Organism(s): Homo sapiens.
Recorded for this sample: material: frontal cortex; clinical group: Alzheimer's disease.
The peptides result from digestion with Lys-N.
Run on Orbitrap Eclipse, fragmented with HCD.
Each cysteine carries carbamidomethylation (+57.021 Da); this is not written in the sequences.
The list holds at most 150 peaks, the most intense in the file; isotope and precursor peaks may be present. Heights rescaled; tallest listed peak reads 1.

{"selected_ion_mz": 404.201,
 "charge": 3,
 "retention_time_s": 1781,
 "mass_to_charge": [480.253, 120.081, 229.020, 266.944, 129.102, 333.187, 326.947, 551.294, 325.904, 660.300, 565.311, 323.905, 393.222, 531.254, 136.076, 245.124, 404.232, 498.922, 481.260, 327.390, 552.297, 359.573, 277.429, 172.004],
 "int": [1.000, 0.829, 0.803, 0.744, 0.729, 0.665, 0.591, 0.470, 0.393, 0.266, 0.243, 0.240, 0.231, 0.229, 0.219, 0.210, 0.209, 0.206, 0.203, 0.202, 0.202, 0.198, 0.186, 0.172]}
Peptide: KICEEAFARS (good, 90%)
Mods: only the fixed ones
Elemental formula: C51H83N15O17S
Explained intensity: 43%
Cleavages seen: 4 of 9
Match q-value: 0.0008
Source protein: 2-oxoglutarate dehydrogenase complex component E1 (OGDH, Q02218)
Residues whose order the peaks leave open: K1-E4, A8-S10
Annotated peaks:
| m/z | ion |
|---|---|
| 480.253 | y4 |
| 120.081 | imm(F) |
| 333.187 | y3 |
| 551.294 | y5 |
| 660.300 | b5 |
| 531.254 | b4 |
| 245.124 | y2-17 |
| 481.260 | y4+i |
| 552.297 | y5+i |